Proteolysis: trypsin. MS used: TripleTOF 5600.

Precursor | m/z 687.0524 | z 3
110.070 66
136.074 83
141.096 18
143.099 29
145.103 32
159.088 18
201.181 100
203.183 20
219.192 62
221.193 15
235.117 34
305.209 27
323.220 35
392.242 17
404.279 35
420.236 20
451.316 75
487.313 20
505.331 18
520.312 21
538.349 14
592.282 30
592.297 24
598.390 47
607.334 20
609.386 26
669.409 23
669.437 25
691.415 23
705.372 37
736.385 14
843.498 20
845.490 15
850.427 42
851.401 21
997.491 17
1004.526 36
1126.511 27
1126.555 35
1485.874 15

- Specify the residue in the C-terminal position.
  Lysine (K).

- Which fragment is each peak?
  451.32 y_1; 609.39 y_3; 843.50 y_5; 420.24 b_1; 592.28 b_3; 705.37 b_4; 1004.53 b_7; 505.33 y_2-NH3; 392.24 a_1; 110.07 immonium H

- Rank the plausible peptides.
  [+304.2054]-DGDLLEGVIPHSAK[+304.2054], probability 98%

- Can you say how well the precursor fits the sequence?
  The error is -10.5 ppm, given a calculated m/z of 687.0596.